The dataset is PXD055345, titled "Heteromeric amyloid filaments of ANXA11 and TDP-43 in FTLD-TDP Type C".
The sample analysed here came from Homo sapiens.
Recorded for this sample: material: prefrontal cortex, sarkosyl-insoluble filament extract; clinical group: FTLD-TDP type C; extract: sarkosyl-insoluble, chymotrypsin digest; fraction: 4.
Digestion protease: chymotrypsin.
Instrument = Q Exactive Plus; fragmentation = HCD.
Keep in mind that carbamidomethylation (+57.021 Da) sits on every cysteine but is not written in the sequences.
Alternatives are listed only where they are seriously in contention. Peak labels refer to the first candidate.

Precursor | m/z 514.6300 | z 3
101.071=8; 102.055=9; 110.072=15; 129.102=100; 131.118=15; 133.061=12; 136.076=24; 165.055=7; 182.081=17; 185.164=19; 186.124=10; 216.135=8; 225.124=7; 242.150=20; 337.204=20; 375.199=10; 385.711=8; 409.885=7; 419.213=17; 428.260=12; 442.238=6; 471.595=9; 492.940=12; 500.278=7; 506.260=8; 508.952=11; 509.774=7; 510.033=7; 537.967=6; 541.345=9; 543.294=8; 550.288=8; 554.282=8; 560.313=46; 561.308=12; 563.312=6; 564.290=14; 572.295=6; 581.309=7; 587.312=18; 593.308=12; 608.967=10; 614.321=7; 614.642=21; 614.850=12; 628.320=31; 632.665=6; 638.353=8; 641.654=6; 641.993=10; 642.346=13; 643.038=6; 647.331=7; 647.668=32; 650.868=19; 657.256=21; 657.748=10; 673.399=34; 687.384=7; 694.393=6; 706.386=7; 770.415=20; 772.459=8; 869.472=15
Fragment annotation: y1 +N at 133.061, y4 +GGK at 375.199, y6 +GK at 560.313, y7 +I at 673.399, y7 2+ at 337.204, y8 +V at 772.459, y14 2+ at 650.868, b2 +LQ at 242.150, b6 at 642.346, b8 +GA at 770.415, b8 2+ at 385.711, b9 +V at 869.472, y6-NH3 at 543.294, y15-NH3 2+ at 706.386, b2-NH3 at 225.124, prec-NH3 3+ at 508.952, imm(Q) at 101.071
Sequence: LQSKNAGAVIGKGGKN
Assignment confidence: 90%
PTMs: none; Precursor error: -0.2 ppm; Bonds covered: 7 of 15; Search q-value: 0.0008; Organism: Homo sapiens; Order not fixed by the main ion series: L1-Q2, S3-A6, G7-A8, G11-K12, G13-K15